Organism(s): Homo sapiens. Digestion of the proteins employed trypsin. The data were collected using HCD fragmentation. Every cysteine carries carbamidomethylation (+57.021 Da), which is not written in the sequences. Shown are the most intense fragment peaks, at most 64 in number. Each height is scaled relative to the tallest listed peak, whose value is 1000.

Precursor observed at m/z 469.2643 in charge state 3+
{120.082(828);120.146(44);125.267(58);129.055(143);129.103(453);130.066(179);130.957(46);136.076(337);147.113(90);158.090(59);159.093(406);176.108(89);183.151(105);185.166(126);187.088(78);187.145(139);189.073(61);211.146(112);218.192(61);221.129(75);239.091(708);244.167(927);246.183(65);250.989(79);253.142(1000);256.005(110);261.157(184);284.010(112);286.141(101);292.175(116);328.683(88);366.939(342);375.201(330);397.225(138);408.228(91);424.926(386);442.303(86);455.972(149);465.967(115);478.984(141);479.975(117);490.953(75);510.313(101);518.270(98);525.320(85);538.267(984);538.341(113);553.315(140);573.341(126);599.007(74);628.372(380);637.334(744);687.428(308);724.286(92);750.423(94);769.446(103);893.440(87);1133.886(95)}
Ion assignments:
147.113 → y1
261.157 → y2
375.201 → y3
538.267 → y4
637.334 → y5
750.423 → y6
328.683 → b5^2
769.446 → b6
129.103 → y1-H2O
397.225 → int. PLW
510.313 → int. PLWL
525.320 → int. KPLW
136.076 → Imm-Y
159.093 → Imm-W
Assignment: MKPLWLVYNNK [near certain]
Molecular formula: C67H104N16O15S | Error: +8.7 ppm | Cleavages seen: 6 of 10 | Protein: Phosphatidylinositol 4,5-bisphosphate 3-kinase catalytic subunit beta isoform (PIK3CB, P42338) | Protein's organism: Homo sapiens